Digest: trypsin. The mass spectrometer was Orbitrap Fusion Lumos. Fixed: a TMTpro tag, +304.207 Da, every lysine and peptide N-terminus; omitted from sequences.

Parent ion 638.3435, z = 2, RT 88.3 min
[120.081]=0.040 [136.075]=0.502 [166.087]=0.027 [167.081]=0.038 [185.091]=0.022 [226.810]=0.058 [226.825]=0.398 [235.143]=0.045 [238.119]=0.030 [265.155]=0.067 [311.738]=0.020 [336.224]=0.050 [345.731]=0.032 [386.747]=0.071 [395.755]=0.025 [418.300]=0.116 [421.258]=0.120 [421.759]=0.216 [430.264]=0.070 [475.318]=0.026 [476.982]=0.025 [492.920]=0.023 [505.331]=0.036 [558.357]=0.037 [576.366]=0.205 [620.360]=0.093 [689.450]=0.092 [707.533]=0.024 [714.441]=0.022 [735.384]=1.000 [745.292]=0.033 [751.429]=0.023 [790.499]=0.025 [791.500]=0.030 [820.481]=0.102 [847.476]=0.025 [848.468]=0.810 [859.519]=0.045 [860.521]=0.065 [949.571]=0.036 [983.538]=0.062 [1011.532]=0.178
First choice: ISDDLYVF 99%
Theoretical neutral mass: 1274.6719 Da
Error: +0.4 ppm
Matched intensity: 59%
Peptide ends: one end was not made by the enzyme
Explained peaks: 166.087 [y1] | 265.155 [y2] | 418.300 [b1] | 505.331 [b2] | 620.360 [b3] | 735.384 [b4] | 848.468 [b5] | 1011.532 [b6] | 983.538 [a6] | 120.081 [immonium F] | 136.075 [immonium Y]